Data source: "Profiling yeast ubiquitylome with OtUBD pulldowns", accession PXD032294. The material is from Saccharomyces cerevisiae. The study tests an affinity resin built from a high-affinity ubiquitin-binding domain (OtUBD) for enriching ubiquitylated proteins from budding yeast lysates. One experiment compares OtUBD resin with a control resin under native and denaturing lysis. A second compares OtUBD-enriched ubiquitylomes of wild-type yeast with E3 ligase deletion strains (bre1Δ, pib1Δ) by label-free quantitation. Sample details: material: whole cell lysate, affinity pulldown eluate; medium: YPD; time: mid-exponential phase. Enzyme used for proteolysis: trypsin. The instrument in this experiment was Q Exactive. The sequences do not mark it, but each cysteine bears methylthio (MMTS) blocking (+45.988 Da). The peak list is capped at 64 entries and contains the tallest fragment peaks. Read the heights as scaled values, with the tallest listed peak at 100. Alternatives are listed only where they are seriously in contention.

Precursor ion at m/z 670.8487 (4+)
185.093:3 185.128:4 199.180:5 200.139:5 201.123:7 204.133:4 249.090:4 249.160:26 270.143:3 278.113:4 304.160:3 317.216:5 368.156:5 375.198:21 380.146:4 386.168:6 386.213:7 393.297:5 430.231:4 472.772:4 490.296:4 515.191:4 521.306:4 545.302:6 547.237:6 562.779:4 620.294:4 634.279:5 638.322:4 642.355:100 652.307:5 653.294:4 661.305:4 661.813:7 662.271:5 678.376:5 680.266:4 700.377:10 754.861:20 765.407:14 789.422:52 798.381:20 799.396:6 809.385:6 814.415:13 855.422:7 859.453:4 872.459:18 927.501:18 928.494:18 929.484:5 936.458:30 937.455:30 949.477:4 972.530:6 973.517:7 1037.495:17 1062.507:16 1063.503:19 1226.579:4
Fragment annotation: 204.13 [y2]; 317.22 [y3]; 521.31 [y5]; 927.50 [y9]; 754.86 [y16^2]; 798.38 [y17^2]; 547.24 [b5]; 859.45 [b8]; 430.23 [b8^2]; 972.53 [b9]
Candidate sequences: {"KTDSDKIALISGGGSGHEPTHAGFIGK": "very likely, 90%"}
Chemical formula: C116H186N34O39
Monoisotopic mass: 2679.3616 Da
Share of listed intensity explained: 14%
Residues the ladder does not order: K1-D5, K6-A8, G12-E18, P19-A22, G23-F24, G26-K27